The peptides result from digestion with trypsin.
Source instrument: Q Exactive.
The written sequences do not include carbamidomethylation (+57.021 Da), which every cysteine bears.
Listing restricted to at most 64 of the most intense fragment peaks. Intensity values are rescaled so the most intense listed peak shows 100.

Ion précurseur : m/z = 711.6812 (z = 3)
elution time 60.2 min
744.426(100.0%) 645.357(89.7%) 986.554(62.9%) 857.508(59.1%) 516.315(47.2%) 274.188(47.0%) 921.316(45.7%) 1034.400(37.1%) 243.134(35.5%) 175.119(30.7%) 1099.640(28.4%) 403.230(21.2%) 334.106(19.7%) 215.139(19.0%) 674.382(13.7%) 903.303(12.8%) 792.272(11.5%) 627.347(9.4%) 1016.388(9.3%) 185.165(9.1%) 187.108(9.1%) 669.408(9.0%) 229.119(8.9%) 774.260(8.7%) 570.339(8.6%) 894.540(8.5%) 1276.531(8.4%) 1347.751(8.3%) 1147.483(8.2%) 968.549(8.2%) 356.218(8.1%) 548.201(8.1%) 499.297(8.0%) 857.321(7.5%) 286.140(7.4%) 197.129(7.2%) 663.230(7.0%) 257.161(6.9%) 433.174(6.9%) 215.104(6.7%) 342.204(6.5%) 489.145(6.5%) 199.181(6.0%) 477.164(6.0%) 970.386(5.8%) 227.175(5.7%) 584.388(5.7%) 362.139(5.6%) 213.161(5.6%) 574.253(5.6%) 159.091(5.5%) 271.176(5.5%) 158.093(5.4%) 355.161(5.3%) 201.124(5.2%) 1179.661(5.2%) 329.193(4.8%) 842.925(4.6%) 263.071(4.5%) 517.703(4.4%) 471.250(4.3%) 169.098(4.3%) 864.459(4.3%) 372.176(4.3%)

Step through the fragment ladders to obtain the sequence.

Since the precursor at m/z 711.6812 has charge 3+, its neutral mass is 2132.022 Da.

Stepping through the y ions from the C-terminus, beginning from water plus a proton (19.018):
y1 175.119: +156.101 = R
y2 274.188: +99.069 = V
y3 403.230: +129.042 = E
y4 516.315: +113.085 = L/I
y5 645.357: +129.042 = E
y6 744.426: +99.069 = V
y7 857.508: +113.082 = L/I
y8 986.554: +129.046 = E
y9 1099.640: +113.086 = L/I
Between the last y ion and the whole peptide (MH+): 1033.39 = an open gap

b ladder (N-terminus first), start = proton (1.007):
b ion 334.106: +333.099 = a gap (could be M(+15.99) + W, in either order)
b ion 433.174: +99.068 = V
b ion 548.201: +115.027 = D
b ion 663.230: +115.029 = D
b ion 792.272: +129.042 = E
b ion 921.316: +129.044 = E
b ion 1034.400: +113.084 = L/I
b ion 1147.483: +113.083 = L/I
b ion 1276.531: +129.048 = E

Result: <333.099>VDDEELLELVELEVR, incomplete where a mass is shown. Read L as L or I.

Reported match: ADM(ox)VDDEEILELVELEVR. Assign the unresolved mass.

333.099 Da is ADM(ox), whose residues add up to 333.099.
Its calculated mass is 2132.019 Da, and the precursor gives 2132.022.

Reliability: firm
Ions assigned: 158.093 y1-17, 175.119 y1, 185.165 int(LV-28), 187.108 int(VD-28), 199.181 int(IL-28), 201.124 int(VE-28), 213.161 int(LV), 215.104 int(VD), 215.139 int(EI-28), 227.175 int(IL), 229.119 int(VE), 243.134 int(EI), 257.161 y2-17, 263.071 int(DM(ox)), 274.188 y2, 334.106 b3, 342.204 int(ELV), 356.218 int(EIL), 362.139 int(DM(ox)V), 372.176 int(EEI), 403.230 y3, 433.174 b4, 477.164 int(DM(ox)VD), 489.145 int(DDEE), 516.315 y4, 548.201 b5, 627.347 y5-18, 645.357 y5, 663.230 b6, 744.426 y6, 774.260 b7-18, 792.272 b7, 857.321 b8-64, 857.508 y7, 903.303 b8-18, 921.316 b8, 968.549 y8-18, 986.554 y8, 1016.388 b9-18, 1034.400 b9, 1099.640 y9, 1147.483 b10, 1276.531 b11